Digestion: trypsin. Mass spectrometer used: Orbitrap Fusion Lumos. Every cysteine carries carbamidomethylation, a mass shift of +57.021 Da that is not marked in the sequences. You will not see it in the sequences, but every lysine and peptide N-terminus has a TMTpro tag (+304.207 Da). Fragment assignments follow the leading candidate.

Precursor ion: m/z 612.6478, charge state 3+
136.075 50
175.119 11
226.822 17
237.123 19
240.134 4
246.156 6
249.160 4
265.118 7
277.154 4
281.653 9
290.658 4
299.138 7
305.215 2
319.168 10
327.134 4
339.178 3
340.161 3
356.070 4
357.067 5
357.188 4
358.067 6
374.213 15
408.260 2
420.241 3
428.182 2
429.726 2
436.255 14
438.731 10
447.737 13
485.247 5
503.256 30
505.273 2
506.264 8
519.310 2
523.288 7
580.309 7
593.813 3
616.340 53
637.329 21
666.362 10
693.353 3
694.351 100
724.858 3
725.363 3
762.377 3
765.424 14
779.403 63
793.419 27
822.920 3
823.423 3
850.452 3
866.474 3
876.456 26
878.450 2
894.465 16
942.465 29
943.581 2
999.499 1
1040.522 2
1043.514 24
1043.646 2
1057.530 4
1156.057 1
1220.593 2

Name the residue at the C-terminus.
That is arginine (R).

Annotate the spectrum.
- y1+, 175.12
- y2+, 246.16
- y3+, 374.21
- y4+, 503.26
- y5+, 616.34
- y6+, 779.40
- y7+, 942.47
- y8+, 1043.51
- b1+, 436.26
- b2+, 523.29
- b3+, 580.31
- b4+, 637.33
- b5+, 694.35
- b6+, 793.42
- b7+, 894.47
- b8+, 1057.53
- b9+, 1220.59
- y3-NH3+, 357.19
- y4-H2O+, 485.25
- y6-NH3+, 762.38
- b2-H2O+, 505.27
- b7-H2O+, 876.46
- a1+, 408.26
- a6+, 765.42
- a7+, 866.47
- TY-CO internal, 237.12
- YL-CO internal, 249.16
- TY internal, 265.12
- YL internal, 277.15
- YY-CO internal, 299.14
- YY internal, 327.13
- TYY internal, 428.18
- immonium Y, 136.08
- cleaved tag, 305.22

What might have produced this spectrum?
  MSGGGVTYYLEQAR, probability 99%

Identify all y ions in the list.
y1, y2, y3, y4, y5, y6, y7 and y8.

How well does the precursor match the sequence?
m/z calculated: 612.6476. Resulting error: +0.4 ppm.

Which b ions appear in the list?
b1, b2, b3, b4, b5, b6, b7, b8 and b9.